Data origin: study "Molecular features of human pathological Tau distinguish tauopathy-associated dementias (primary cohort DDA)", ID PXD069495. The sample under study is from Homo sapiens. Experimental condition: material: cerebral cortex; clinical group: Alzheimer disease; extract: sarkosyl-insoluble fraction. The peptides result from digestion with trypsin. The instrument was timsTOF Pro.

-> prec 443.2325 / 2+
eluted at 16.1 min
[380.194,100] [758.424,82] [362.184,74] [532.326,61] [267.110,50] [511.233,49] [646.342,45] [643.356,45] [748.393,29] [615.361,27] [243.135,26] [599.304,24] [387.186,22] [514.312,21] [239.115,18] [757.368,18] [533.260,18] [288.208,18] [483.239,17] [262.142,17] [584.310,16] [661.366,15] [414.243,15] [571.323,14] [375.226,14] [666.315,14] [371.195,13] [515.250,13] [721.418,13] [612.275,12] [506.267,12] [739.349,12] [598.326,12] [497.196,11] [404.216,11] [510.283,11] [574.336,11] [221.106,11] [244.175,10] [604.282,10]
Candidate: HELMLDK
Confidence in the match: 99%
Chemical formula: C38H64N10O12S; Calculated monoisotopic mass: 884.4426 Da; Bonds covered: 6 of 6; Organism: Homo sapiens
Peak assignments:
239.115 → a2
262.142 → y2
267.110 → b2
362.184 → b3-H2O
375.226 → y3
380.194 → b3
483.239 → a4
506.267 → y4
511.233 → b4
739.349 → b6
748.393 → y6